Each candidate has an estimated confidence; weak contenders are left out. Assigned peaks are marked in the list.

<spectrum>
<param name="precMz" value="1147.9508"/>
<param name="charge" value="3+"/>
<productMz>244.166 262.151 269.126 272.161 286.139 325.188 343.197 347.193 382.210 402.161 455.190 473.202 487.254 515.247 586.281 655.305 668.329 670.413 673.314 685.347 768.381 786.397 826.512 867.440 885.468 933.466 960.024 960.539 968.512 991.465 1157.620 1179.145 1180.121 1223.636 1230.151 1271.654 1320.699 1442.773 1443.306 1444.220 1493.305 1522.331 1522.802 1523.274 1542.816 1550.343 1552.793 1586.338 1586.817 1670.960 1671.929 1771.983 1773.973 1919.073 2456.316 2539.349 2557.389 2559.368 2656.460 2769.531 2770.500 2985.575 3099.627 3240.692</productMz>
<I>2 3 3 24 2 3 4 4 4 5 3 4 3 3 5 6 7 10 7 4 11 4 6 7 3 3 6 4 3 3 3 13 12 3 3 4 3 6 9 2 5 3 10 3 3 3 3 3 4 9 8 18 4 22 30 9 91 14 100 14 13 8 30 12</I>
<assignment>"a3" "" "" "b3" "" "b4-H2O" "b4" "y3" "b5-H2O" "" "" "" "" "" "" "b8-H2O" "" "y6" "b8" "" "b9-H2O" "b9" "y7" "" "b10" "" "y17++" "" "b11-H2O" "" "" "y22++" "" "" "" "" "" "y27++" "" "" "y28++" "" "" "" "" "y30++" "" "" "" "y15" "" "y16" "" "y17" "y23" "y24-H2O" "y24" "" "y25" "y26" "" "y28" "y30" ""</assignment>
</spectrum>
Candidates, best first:
* SIAAGGTDIVTVD[-18.0106]GANVFTGGLNNYLLRPIIAEK (35%)
Precursor neutral mass: 3440.831 Da

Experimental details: The sample was obtained from Danio rerio. Proteolysis was carried out with trypsin. Spectrometer: Q Exactive HF. Note that fragments of known charge are reported as if singly charged.